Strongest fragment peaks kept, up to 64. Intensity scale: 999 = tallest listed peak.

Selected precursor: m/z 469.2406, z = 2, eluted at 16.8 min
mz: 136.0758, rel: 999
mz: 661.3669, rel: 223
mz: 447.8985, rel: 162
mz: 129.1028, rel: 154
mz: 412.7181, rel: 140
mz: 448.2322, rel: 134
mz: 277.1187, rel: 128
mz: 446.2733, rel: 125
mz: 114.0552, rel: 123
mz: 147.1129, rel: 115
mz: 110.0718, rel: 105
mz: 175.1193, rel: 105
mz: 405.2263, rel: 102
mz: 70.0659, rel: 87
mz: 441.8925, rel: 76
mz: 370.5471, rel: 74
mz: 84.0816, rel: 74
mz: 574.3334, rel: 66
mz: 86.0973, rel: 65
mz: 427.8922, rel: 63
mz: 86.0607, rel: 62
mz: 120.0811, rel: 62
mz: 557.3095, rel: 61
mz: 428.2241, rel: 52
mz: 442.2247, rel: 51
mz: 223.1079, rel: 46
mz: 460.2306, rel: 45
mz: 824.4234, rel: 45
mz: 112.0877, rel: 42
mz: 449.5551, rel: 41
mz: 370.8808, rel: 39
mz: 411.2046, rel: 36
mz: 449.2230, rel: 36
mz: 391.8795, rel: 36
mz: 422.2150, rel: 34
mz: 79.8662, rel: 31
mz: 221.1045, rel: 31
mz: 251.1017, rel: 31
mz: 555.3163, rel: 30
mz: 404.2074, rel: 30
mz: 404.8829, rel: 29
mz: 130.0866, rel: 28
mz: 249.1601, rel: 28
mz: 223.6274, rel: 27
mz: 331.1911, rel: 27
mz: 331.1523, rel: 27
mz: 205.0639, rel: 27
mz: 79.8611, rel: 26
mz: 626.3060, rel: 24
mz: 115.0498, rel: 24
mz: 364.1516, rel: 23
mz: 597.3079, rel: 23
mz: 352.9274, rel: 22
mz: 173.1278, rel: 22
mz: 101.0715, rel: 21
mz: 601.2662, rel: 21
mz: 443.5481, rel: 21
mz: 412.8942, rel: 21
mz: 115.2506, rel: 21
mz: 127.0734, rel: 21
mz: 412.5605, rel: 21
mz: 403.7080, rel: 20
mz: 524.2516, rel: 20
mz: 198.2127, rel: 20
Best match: [+42.0106]-AYSQGGGKK (confidence 99%)
Formula: C40H64N12O14
Calculated mass: 936.4665 Da
Precursor error: +0.2 ppm
Intensity explained: 56%
Fragment annotation: 84.0816 Imm-K-NH3; 86.0607 a1; 101.0715 Imm-Q; 114.0552 b1; 115.0498 internal GG; 129.1028 y1-H2O; 130.0866 y1-NH3; 136.0758 Imm-Y; 147.1129 y1; 223.1079 internal YS-CO; 251.1017 internal YS; 277.1187 b2; 364.1516 b3; 403.7080 y8-H2O++; 404.2074 y8-NH3++; 412.7181 y8++; 446.2733 y5; 557.3095 y6-NH3; 574.3334 y6; 661.3669 y7; 824.4234 y8

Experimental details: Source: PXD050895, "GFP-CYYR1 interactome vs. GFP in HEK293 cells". Source species: Homo sapiens. Sample details: strain: HEK293; material: cell lysate; extract: GFP-Trap affinity pull-down. Digest: trypsin. Tandem mass spectra were obtained on Q Exactive HF-X by means of HCD fragmentation.